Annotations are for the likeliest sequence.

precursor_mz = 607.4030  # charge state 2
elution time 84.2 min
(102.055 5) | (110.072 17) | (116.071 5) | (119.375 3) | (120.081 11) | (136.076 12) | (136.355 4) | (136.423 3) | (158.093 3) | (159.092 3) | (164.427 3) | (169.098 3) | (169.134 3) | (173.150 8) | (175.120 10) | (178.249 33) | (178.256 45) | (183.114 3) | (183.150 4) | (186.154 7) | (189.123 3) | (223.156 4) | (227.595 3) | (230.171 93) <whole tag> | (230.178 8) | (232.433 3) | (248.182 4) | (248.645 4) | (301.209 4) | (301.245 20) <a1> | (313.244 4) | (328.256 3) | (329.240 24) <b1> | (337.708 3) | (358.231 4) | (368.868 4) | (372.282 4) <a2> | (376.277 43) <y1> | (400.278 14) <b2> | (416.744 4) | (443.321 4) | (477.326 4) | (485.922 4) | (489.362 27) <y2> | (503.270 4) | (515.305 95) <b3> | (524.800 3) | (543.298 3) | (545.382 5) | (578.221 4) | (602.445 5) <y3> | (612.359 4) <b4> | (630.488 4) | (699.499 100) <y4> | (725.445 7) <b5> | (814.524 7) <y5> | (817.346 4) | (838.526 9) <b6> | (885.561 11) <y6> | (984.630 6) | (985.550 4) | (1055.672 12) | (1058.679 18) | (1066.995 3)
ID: [TMT6plex]-VADPILK[TMT6plex] (0.99)
Modifications: a TMT 6/10/11-plex tag on the N-terminus and a TMT 6/10/11-plex tag on K7
Precursor error: +5.5 ppm
Share of listed intensity explained: 59%
Cleavages seen: 6 of 6
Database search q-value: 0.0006
Taxon: Desulfitobacterium hafniense
Neutral mass: 1212.791 Da
Order not fixed by the main ion series: none

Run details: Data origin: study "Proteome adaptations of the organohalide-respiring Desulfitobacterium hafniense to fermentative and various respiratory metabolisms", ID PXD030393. The sample was sourced from Desulfitobacterium hafniense DCB-2. The sample: strain: DCB-2; material: cells; extract: OFF-Gel peptide fraction; fraction: 03. Enzyme used for proteolysis: trypsin. Mass spectrometer Orbitrap Fusion Lumos, fragmentation HCD.